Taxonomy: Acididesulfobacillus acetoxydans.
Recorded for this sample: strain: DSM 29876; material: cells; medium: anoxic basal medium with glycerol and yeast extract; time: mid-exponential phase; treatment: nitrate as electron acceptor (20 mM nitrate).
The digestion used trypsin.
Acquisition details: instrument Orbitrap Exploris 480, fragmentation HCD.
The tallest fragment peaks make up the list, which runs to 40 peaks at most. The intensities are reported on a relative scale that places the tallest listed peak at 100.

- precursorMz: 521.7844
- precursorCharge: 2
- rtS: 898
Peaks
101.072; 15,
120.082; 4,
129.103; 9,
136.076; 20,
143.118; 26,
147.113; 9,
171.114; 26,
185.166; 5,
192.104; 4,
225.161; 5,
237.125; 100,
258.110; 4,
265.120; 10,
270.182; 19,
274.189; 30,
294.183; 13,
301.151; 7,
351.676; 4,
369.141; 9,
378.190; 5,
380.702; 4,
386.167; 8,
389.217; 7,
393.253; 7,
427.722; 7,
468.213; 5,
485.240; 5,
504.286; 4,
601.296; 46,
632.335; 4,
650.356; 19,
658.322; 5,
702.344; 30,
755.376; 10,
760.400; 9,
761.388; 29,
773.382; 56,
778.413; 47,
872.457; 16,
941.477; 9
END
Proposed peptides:
1. GLVATPDDVR	firm
Modified residues: none
Elemental formula: C44H75N13O16
Calculated monoisotopic mass: 1041.5455 Da
Bond coverage: 6 of 9
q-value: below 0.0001
Protein: Glycerol-3-phosphate dehydrogenase (DEACI_1302, A0A8S0W7E1)
Position in protein: 302-311
Organism: Acididesulfobacillus acetoxydans
Measured neutral mass: 1041.554 Da
Ions assigned: 143.12 a2; 171.11 b2; 270.18 b3; 274.19 y2; 301.15 y5++; 351.68 y6++; 378.19 y7-H2O++; 389.22 y3; 427.72 y8-H2O++; 601.30 y5; 702.34 y6; 755.38 y7-H2O; 773.38 y7; 872.46 y8